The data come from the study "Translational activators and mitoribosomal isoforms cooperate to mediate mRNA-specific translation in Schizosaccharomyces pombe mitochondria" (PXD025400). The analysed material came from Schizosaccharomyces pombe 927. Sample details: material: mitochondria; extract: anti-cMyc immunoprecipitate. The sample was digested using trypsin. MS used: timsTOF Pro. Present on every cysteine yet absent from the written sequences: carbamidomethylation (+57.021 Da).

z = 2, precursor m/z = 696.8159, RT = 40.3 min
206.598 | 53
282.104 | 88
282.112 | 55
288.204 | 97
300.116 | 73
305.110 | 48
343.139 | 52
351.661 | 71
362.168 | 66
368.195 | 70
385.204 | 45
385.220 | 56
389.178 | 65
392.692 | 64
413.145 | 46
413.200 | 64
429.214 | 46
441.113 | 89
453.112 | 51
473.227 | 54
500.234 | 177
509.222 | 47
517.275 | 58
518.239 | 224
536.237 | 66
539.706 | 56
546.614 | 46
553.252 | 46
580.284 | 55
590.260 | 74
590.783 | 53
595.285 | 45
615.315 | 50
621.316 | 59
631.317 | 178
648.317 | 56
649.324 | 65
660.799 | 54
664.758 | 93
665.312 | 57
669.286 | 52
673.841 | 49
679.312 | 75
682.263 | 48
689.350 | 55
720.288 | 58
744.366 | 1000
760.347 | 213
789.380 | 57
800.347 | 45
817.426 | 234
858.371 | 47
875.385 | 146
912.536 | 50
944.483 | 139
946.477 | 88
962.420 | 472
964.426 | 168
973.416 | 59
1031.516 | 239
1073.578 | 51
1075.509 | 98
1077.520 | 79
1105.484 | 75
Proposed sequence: ESTLSDENNDLR - near certain, 99%
Chemical formula: C54H89N17O26; Precursor error: +0.6 ppm; Intensity explained: 26%; From protein: Sporulation-specific protein 15 (spo15, Q10411); Residues: 653-664; Observed mass: 1391.617 Da; Order taken from the database: E1-T3, D6-E7, N9-D10, L11-R12
Interpreted peaks:
  288.20 y2
  300.12 b3-H2O
  385.22 y3-H2O
  413.20 b4-H2O
  500.23 b5-H2O
  517.28 y4
  518.24 b5
  631.32 y5
  858.37 y7-NH3
  875.39 y7
  962.42 y8
  1075.51 y9
Likely co-fragmented peptide: TLM[+15.9949]SSIPEQSGAR (2+), giving b5 536.24, b6 649.32, y7 744.37, y9 944.48, y10 1031.52